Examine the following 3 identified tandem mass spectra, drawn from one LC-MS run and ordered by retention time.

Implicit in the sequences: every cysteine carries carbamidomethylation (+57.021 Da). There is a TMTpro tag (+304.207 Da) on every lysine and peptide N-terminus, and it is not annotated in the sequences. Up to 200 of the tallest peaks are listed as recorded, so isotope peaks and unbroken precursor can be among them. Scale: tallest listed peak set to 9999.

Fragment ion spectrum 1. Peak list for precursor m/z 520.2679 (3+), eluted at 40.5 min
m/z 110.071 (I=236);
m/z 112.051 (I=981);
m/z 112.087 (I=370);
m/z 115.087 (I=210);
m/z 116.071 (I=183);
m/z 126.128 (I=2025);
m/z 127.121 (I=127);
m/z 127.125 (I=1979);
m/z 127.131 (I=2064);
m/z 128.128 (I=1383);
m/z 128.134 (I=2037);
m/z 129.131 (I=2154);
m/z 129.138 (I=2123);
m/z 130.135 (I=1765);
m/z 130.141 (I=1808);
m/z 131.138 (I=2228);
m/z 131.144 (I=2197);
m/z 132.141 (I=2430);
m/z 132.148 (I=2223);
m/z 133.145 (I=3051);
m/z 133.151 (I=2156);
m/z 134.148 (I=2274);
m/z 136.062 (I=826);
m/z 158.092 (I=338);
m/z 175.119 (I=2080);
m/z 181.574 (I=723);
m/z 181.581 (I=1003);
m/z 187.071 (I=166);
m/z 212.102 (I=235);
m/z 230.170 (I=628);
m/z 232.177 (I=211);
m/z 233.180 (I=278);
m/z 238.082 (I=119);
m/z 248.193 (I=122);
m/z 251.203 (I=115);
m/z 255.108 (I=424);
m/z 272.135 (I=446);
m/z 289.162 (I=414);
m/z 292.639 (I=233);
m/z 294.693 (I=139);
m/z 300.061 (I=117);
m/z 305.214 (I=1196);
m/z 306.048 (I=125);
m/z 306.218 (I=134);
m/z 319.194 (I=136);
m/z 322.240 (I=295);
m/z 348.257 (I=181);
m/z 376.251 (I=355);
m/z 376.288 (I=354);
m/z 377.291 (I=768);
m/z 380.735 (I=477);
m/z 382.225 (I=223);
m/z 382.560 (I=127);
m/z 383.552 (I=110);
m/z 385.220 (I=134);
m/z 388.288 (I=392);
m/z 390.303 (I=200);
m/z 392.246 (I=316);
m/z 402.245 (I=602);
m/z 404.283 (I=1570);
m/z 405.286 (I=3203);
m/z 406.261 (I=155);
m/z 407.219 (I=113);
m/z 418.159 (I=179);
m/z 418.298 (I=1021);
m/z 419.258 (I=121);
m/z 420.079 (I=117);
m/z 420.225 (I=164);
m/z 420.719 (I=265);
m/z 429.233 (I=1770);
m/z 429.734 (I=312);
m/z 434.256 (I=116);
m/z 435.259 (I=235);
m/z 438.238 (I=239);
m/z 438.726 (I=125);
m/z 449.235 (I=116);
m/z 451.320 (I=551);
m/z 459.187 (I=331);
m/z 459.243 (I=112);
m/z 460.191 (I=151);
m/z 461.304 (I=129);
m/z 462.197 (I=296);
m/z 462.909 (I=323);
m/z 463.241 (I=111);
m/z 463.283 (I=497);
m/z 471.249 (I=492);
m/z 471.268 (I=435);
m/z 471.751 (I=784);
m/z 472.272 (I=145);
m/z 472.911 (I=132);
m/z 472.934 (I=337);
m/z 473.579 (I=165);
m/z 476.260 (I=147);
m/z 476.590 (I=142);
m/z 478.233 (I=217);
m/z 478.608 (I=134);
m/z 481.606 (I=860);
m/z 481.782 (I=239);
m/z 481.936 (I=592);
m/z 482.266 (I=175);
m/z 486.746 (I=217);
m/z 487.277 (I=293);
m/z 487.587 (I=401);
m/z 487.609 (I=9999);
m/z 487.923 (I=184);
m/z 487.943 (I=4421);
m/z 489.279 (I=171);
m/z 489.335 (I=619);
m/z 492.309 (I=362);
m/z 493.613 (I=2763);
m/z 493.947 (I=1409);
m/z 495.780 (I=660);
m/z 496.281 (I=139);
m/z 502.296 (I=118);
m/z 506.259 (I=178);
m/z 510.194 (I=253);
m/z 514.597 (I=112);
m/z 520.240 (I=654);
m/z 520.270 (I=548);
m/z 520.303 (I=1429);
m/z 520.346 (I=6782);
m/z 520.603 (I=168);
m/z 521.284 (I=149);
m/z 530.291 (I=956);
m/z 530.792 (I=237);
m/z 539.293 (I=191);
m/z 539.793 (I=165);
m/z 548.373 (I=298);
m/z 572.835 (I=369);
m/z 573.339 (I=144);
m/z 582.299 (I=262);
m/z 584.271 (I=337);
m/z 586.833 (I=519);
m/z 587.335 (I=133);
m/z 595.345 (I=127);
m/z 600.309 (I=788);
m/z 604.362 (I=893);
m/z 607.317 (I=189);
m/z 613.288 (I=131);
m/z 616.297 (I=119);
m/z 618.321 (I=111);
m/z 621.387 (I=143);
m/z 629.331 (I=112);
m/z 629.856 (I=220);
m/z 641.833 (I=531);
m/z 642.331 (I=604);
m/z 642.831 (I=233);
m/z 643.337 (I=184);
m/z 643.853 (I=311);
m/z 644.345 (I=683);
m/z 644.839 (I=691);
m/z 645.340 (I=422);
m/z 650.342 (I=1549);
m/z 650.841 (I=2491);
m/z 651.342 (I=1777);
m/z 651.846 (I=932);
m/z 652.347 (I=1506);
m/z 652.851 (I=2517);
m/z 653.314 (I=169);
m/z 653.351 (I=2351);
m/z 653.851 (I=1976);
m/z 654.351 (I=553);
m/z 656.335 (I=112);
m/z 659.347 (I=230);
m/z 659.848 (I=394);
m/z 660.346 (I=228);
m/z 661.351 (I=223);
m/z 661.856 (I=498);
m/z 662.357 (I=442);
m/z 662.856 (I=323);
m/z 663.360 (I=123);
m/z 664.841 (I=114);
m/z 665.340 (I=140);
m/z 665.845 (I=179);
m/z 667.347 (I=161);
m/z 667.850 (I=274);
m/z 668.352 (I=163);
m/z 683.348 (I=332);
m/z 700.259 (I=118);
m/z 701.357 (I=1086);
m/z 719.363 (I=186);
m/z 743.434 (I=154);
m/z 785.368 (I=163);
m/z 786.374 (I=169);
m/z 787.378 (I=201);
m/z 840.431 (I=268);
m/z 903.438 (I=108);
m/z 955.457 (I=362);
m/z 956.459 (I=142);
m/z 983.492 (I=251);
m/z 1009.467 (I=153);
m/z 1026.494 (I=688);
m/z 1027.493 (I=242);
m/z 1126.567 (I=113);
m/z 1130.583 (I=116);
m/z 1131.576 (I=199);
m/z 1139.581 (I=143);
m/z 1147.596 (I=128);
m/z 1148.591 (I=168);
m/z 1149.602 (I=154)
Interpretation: LADRTES[Phospho]LNR
Conf.: 0.95
Intensity explained: 49%
Protein match: Lymphocyte-specific protein 1 (Lsp1, P19973)
Residues: 189-198
Stretches of unproven order: T5-E6
Annotated peaks: {"175.119": "y1", "289.162": "y2", "402.245": "y3", "418.298": "b1", "489.335": "b2", "604.362": "b3", "380.735": "b4(2+)", "495.780": "b6(2+)", "158.092": "y1-NH3", "272.135": "y2-NH3", "385.220": "y3-NH3", "471.268": "y4-H3PO4", "600.309": "y5-H3PO4", "701.357": "y6-H3PO4", "429.233": "y7-H3PO4(2+)", "486.746": "y8-H3PO4(2+)", "743.434": "b4-NH3", "530.291": "b7-H3PO4(2+)", "586.833": "b8-H3PO4(2+)", "643.853": "b9-H3PO4(2+)", "390.303": "a1", "487.609": "precursor-H3PO4(3+)", "514.597": "precursor-NH3(3+)", "520.270": "precursor(3+)", "112.087": "immonium R-NH3", "305.214": "whole tag", "126.128": "reporter ion", "127.121": "reporter ion", "127.125": "reporter ion", "127.131": "reporter ion", "128.128": "reporter ion", "128.134": "reporter ion", "129.131": "reporter ion", "129.138": "reporter ion", "130.135": "reporter ion", "130.141": "reporter ion", "131.138": "reporter ion", "131.144": "reporter ion", "132.141": "reporter ion", "132.148": "reporter ion", "133.145": "reporter ion", "133.151": "reporter ion", "134.148": "reporter ion", "306.218": "whole tag+i", "429.734": "y7-H3PO4(2+)+i", "472.272": "y4-H3PO4+i", "487.943": "precursor-H3PO4(3+)+i", "496.281": "b6(2+)+i", "520.603": "precursor(3+)+i", "530.792": "b7-H3PO4(2+)+i", "587.335": "b8-H3PO4(2+)+i"}

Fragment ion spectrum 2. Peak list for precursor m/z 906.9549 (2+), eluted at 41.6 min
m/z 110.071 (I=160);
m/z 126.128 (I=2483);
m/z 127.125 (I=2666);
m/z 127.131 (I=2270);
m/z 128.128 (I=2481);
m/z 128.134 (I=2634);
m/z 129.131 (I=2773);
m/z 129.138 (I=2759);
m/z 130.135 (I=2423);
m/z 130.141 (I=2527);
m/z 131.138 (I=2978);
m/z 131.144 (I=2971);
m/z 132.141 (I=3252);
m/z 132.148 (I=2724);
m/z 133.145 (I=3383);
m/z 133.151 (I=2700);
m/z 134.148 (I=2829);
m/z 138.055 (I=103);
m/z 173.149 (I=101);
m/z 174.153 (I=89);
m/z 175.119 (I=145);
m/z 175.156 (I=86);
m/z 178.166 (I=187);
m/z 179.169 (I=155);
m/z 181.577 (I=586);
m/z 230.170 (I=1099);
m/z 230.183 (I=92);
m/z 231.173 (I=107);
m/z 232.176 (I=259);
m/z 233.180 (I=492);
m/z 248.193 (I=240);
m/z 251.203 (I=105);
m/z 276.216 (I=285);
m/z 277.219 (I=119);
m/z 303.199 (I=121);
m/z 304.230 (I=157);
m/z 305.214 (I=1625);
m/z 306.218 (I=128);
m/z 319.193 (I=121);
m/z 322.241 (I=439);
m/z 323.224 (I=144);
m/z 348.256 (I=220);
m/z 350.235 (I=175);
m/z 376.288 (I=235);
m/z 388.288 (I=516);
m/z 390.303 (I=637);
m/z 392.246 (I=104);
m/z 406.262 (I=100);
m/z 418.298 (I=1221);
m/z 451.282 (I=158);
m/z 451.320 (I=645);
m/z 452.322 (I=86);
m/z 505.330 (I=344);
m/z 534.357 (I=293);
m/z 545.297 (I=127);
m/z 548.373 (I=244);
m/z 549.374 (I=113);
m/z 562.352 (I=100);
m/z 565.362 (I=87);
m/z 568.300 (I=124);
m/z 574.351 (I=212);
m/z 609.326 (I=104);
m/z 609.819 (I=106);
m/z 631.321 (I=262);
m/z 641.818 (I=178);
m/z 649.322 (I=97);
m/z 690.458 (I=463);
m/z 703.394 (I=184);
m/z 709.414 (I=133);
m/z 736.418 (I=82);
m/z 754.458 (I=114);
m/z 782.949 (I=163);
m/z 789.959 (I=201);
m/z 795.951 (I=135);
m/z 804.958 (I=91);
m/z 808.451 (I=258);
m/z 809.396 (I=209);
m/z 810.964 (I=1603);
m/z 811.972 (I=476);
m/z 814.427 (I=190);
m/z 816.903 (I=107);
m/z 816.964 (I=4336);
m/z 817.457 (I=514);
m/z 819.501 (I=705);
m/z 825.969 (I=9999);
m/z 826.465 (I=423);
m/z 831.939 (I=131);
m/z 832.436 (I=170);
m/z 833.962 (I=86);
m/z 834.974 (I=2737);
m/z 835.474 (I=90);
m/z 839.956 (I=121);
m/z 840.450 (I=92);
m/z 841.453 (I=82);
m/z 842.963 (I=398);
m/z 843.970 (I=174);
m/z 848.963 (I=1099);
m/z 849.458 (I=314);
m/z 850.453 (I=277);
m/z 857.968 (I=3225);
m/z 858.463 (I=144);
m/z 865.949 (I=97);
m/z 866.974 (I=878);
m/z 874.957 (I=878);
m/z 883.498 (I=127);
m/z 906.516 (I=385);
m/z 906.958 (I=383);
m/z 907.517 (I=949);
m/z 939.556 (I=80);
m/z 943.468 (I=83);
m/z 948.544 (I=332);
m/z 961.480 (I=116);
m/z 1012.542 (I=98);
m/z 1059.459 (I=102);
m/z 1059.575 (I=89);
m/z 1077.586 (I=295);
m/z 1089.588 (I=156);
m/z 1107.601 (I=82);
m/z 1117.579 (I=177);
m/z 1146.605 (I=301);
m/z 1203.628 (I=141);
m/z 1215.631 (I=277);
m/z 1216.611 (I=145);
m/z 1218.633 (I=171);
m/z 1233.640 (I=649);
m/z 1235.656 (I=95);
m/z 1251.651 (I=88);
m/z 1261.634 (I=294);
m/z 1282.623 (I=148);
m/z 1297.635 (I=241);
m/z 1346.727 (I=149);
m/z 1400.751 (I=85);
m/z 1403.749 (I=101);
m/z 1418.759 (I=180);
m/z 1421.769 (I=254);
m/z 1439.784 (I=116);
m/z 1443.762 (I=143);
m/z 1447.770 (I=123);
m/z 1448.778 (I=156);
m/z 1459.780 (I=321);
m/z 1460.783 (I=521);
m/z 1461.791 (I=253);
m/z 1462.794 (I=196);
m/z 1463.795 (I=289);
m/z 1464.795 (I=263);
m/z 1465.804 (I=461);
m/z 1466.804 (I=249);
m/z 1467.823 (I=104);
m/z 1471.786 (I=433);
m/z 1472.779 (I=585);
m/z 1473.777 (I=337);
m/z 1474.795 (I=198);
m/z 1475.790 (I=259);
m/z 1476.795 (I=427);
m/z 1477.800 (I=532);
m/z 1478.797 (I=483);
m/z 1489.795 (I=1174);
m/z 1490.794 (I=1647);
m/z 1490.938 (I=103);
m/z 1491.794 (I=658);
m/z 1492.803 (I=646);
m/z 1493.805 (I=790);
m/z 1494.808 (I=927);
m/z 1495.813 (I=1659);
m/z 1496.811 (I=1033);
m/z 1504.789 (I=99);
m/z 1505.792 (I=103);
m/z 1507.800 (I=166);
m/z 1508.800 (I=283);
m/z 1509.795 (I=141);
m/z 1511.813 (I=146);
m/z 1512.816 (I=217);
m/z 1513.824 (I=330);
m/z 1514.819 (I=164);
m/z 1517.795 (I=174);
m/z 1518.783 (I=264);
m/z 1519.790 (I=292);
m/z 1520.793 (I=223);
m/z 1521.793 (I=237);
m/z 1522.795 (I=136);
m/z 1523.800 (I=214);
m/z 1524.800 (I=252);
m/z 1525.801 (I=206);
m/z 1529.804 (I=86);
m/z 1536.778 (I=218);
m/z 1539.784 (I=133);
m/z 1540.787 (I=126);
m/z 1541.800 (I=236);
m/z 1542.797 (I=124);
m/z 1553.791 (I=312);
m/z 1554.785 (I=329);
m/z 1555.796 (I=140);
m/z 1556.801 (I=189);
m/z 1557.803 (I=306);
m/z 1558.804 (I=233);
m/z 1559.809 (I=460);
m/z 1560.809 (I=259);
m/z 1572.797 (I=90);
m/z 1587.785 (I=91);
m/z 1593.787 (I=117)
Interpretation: ISS[Phospho]EEERM[Oxidation]K
Conf.: 0.90
Intensity explained: 48%
Protein match: MICOS complex subunit Mic19 (Chchd3, Q9CRB9)
Residues: 111-119
Stretches of unproven order: S3-E4, R7-M8
Annotated peaks: {"451.320": "y1", "754.458": "y3", "883.498": "y4", "1012.542": "y5", "418.298": "b1", "505.330": "b2", "1059.459": "b6", "534.357": "y2-CH4SO", "690.458": "y3-CH4SO", "819.501": "y4-CH4SO", "948.544": "y5-CH4SO", "1077.586": "y6-CH4SO", "1297.635": "y8-H3PO4", "649.322": "y8-H3PO4(2+)", "574.351": "b3-H3PO4", "703.394": "b4-H3PO4", "832.436": "b5-H3PO4", "961.480": "b6-H3PO4", "1117.579": "b7-H3PO4", "390.303": "a1", "857.968": "precursor-H3PO4(2+)", "874.957": "precursor-CH4SO(2+)", "906.958": "precursor(2+)", "305.214": "whole tag", "126.128": "reporter ion", "127.125": "reporter ion", "127.131": "reporter ion", "128.128": "reporter ion", "128.134": "reporter ion", "129.131": "reporter ion", "129.138": "reporter ion", "130.135": "reporter ion", "130.141": "reporter ion", "131.138": "reporter ion", "131.144": "reporter ion", "132.141": "reporter ion", "132.148": "reporter ion", "133.145": "reporter ion", "133.151": "reporter ion", "134.148": "reporter ion", "306.218": "whole tag+i", "452.322": "y1+i", "858.463": "precursor-H3PO4(2+)+i"}

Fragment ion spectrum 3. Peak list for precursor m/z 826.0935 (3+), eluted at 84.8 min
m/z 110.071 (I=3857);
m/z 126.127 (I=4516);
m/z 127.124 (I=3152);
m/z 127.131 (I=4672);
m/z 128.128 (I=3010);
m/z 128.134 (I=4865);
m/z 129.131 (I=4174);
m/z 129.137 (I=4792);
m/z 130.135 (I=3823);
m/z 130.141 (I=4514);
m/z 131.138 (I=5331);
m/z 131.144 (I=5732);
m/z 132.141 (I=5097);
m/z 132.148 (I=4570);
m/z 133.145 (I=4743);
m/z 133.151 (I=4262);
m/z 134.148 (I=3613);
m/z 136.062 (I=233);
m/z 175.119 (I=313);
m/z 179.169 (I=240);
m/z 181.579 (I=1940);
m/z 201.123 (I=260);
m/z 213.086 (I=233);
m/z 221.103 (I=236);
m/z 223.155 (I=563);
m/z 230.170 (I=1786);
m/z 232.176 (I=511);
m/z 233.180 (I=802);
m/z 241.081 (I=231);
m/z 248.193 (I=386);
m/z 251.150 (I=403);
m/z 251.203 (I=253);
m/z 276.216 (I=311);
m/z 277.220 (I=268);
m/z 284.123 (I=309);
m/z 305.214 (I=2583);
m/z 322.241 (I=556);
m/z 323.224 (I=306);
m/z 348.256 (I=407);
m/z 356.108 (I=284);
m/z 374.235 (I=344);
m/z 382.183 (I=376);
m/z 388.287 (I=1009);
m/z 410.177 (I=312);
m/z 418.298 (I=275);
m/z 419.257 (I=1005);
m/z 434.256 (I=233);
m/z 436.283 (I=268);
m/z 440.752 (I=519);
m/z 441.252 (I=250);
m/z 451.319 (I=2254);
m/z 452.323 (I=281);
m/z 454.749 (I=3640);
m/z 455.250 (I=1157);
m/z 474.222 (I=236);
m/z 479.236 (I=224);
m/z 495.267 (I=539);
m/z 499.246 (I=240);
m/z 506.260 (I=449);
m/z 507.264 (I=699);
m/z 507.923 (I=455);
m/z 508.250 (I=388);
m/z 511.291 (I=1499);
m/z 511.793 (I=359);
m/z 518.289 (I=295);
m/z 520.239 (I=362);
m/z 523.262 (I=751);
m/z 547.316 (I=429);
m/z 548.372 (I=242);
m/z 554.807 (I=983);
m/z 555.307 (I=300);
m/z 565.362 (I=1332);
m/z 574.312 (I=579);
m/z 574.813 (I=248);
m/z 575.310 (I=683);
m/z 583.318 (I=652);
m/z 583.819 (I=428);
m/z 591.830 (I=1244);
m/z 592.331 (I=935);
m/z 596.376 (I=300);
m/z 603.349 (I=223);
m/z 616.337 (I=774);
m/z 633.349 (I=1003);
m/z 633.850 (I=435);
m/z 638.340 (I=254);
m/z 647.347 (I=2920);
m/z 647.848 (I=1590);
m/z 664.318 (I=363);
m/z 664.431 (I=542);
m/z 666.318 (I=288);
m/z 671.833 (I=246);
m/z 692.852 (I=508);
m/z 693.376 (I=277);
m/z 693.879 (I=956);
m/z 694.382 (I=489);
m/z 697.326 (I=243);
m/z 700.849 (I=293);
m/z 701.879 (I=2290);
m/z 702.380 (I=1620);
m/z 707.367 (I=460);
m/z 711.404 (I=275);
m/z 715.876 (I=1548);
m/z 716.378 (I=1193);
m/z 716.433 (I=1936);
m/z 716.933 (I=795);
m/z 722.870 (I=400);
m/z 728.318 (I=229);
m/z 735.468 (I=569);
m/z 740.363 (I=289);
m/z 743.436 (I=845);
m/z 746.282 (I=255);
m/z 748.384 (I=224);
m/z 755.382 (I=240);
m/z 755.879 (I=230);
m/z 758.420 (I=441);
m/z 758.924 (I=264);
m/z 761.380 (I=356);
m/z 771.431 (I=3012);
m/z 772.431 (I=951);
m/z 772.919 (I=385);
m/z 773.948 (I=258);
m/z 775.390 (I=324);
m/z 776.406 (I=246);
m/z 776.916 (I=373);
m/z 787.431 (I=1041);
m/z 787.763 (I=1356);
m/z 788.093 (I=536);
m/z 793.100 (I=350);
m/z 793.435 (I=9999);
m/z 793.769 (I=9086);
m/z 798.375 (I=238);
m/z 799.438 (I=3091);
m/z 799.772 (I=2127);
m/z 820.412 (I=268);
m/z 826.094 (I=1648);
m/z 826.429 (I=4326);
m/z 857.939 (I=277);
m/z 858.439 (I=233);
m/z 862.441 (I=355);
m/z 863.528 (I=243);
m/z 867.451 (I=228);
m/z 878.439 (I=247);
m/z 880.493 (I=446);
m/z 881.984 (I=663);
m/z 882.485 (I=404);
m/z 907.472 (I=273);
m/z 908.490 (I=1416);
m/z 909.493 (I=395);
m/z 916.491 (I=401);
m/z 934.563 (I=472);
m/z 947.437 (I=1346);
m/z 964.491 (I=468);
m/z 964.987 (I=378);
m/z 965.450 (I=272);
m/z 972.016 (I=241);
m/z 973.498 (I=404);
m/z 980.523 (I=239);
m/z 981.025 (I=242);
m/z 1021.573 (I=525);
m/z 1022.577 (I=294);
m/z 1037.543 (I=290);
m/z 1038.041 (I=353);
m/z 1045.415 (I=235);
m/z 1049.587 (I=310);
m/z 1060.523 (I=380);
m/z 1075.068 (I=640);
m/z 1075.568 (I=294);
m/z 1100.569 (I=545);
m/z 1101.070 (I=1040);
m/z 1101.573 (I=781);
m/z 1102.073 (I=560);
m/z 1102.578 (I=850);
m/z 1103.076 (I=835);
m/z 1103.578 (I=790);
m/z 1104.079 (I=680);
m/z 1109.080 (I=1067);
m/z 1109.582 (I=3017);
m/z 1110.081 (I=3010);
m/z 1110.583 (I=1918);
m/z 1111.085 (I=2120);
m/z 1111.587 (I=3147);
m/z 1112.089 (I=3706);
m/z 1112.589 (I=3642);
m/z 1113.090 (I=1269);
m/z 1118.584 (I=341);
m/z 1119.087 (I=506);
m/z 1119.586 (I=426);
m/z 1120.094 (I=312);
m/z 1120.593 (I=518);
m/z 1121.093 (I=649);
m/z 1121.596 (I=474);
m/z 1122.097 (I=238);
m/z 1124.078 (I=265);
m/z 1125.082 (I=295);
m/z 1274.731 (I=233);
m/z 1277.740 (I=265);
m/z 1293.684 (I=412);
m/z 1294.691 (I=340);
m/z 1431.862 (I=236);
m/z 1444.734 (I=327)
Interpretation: NQS[Phospho]SEDILRDAQAVNK
Conf.: 0.95
Intensity explained: 51%
Stretches of unproven order: S4-E5
Annotated peaks: {"451.319": "y1", "565.362": "y2", "664.431": "y3", "735.468": "y4", "863.528": "y5", "934.563": "y6", "1049.587": "y7", "603.349": "y8(2+)", "1431.862": "y10", "716.433": "y10(2+)", "773.948": "y11(2+)", "881.984": "y13(2+)", "419.257": "b1", "547.316": "b2", "1045.415": "b6", "916.491": "y14-H3PO4(2+)", "980.523": "y15-H3PO4(2+)", "616.337": "b3-H3PO4", "947.437": "b6-H3PO4", "1060.523": "b7-H3PO4", "1444.734": "b10-H3PO4", "722.870": "b10-H3PO4(2+)", "798.375": "b11-H2O(2+)", "857.939": "b13-H3PO4(2+)", "907.472": "b14-H3PO4(2+)", "964.491": "b15-H3PO4(2+)", "793.435": "precursor-H3PO4(3+)", "820.412": "precursor-NH3(3+)", "826.094": "precursor(3+)", "305.214": "whole tag", "126.127": "reporter ion", "127.124": "reporter ion", "127.131": "reporter ion", "128.128": "reporter ion", "128.134": "reporter ion", "129.131": "reporter ion", "129.137": "reporter ion", "130.135": "reporter ion", "130.141": "reporter ion", "131.138": "reporter ion", "131.144": "reporter ion", "132.141": "reporter ion", "132.148": "reporter ion", "133.145": "reporter ion", "133.151": "reporter ion", "134.148": "reporter ion", "452.323": "y1+i", "716.933": "y10(2+)+i", "793.769": "precursor-H3PO4(3+)+i", "826.429": "precursor(3+)+i", "858.439": "b13-H3PO4(2+)+i", "882.485": "y13(2+)+i", "964.987": "b15-H3PO4(2+)+i", "981.025": "y15-H3PO4(2+)+i"}

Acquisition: Material from Mus musculus was analysed. Sample conditions: material: bone marrow-derived macrophages. The proteins had been digested by trypsin. The instrument was Orbitrap Eclipse, and the fragmentation method was HCD.